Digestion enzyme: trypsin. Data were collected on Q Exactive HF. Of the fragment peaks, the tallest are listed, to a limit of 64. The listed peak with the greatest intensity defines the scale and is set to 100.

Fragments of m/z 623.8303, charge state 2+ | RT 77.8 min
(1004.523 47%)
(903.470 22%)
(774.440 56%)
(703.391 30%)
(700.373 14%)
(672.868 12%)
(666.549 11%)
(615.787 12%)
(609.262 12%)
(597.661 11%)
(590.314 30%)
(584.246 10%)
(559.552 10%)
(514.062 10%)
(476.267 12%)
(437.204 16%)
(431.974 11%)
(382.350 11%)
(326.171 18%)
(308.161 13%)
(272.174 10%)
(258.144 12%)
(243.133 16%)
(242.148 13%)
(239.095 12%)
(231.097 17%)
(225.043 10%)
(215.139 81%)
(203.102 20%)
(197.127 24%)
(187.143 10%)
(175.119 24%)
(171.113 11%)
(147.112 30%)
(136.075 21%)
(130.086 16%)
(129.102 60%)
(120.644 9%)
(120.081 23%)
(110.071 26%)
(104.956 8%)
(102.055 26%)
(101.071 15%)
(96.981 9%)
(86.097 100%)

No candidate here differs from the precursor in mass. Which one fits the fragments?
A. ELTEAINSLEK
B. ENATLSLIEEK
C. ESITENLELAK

A - ELTEAINSLEK. The number of matched b and y ions is 8 for A, 1 for B and 1 for C.

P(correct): 99%
Explained peaks:
imm L/I 86.097
a1 102.055
y1-H2O 129.102
y1-NH3 130.086
y1 147.112
internal TE-CO 203.102
a2 215.139
internal TE 231.097
b2 243.133
y2-H2O 258.144
b3-H2O 326.171
y4 476.267
y5 590.314
y6 703.391
y7 774.440
y8 903.470
y9 1004.523